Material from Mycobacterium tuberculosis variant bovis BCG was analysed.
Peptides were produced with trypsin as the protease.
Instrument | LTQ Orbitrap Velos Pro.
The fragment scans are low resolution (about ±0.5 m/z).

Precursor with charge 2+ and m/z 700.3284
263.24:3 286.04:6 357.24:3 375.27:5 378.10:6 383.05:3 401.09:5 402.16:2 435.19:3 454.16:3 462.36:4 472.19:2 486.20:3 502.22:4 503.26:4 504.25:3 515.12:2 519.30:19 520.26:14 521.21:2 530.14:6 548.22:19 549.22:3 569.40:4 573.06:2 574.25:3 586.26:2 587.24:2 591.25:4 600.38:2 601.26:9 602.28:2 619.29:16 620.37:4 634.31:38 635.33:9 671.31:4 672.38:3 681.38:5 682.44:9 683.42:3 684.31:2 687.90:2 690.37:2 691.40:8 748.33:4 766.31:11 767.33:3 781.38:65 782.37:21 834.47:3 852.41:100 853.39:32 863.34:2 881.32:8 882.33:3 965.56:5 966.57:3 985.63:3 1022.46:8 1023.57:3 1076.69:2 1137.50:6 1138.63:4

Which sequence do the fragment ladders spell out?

Charge 2+ and m/z 700.3284 put the neutral mass of the precursor at 1398.642 Da.

Reading the y ions from the C-terminus, with water plus a proton (19.018) as the start:
y? 375.27: +356.25 = a gap (residues unknown)
y? 462.36: +87.09 = S
y? 519.30: +56.94 = G
y? 634.31: +115.01 = D
y? 781.38: +147.07 = F
y? 852.41: +71.03 = A
y? 965.56: +113.15 = L/I
y? 1022.46: +56.90 = G
y? 1137.50: +115.04 = D
What is left from the last y ion to MH+: 262.15 = perhaps D + F, or D + M(+15.99), or M + M, or V + Y (order unknown)

b ladder, read from the N-terminal end, beginning with a proton (1.007):
b2 263.24: +262.23 = perhaps D + F, or D + M(+15.99), or M + M, or V + Y (order unknown)
b3 378.10: +114.86 = D
b4 435.19: +57.09 = G
b5 548.22: +113.03 = L/I
b6 619.29: +71.07 = A
b7 766.31: +147.02 = F
b8 881.32: +115.01 = D

The steps fix <gap 262.23>DGLAFDGS<gap 356.25>, where a mass stands for residues that they leave open. L is written for L/I.

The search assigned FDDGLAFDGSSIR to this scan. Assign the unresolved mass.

262.23: FD, 262.095 by calculation
356.25: SIR, 356.217 by calculation
Whole peptide: calculated 1398.642 Da, measured 1398.642.

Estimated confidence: 0.99
Ion assignments: b_2 at 263.24; y_3-H2O at 357.24; y_3 at 375.27; b_3 at 378.10; b_4 at 435.19; y_4 at 462.36; y_5-NH3 at 502.22; y_5 at 519.30; b_5-H2O at 530.14; b_5 at 548.22; b_5 iso1 at 549.22; a_6 at 591.25; b_6-H2O at 601.26; b_6-H2O iso1 at 602.28; b_6 at 619.29; b_6 iso1 at 620.37; y_6 at 634.31; y_6 iso1 at 635.33; b_7-H2O at 748.33; b_7 at 766.31; b_7 iso1 at 767.33; y_7 at 781.38; y_7 iso1 at 782.37; y_8-H2O at 834.47; y_8 at 852.41; y_8 iso1 at 853.39; b_8-H2O at 863.34; b_8 at 881.32; b_8 iso1 at 882.33; y_9 at 965.56; y_9 iso1 at 966.57; y_10 at 1022.46; y_10 iso1 at 1023.57; y_11 at 1137.50; y_11 iso1 at 1138.63